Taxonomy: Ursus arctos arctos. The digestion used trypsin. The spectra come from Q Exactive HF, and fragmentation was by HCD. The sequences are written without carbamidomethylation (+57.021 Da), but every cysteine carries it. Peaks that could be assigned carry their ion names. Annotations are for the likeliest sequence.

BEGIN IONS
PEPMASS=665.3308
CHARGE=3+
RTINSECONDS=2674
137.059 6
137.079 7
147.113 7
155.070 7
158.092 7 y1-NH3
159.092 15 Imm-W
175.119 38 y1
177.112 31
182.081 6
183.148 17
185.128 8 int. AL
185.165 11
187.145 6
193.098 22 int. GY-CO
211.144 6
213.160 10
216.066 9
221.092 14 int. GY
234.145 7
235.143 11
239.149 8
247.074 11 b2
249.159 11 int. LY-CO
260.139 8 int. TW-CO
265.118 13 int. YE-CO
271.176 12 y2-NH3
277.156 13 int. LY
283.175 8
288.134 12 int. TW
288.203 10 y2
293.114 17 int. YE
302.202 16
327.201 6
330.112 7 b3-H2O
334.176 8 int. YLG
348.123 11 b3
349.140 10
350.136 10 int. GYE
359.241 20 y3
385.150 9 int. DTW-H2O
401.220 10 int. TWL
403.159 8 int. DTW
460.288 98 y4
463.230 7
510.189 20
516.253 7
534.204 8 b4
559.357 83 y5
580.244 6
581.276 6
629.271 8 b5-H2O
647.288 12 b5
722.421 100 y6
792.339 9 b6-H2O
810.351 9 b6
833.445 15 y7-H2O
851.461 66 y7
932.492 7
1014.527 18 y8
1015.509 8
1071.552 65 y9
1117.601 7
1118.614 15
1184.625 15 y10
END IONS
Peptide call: MDTWLYLGYEYVTALR 0.99
PTMs: none; Intensity explained: 75%